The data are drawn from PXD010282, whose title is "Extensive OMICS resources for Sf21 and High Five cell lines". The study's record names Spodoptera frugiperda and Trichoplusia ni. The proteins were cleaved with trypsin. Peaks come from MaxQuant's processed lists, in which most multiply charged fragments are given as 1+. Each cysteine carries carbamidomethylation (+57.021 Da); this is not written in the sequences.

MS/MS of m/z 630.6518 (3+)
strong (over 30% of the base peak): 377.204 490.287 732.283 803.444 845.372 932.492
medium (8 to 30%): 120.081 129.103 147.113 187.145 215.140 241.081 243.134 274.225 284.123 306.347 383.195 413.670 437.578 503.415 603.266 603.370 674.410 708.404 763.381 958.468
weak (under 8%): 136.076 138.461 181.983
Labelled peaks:
y1 +K 147.113
y3 +TE 377.204
y4 +I 490.287
y5 +L 603.370
y6 +A 674.410
y7 +E 803.444
y8 +E 932.492
b6 732.283
b7 +L 845.372
b8 +L 958.468
y1-H2O 129.103
internal IT-CO 187.145
internal IT 215.140
internal EL 243.134
Top candidate: M[+15.9949]PTQEELLEEALITEK (confidence 99%)
Chemical formula: C81H136N18O31S
Precursor error: -0.2 ppm
Share of listed intensity explained: 77%
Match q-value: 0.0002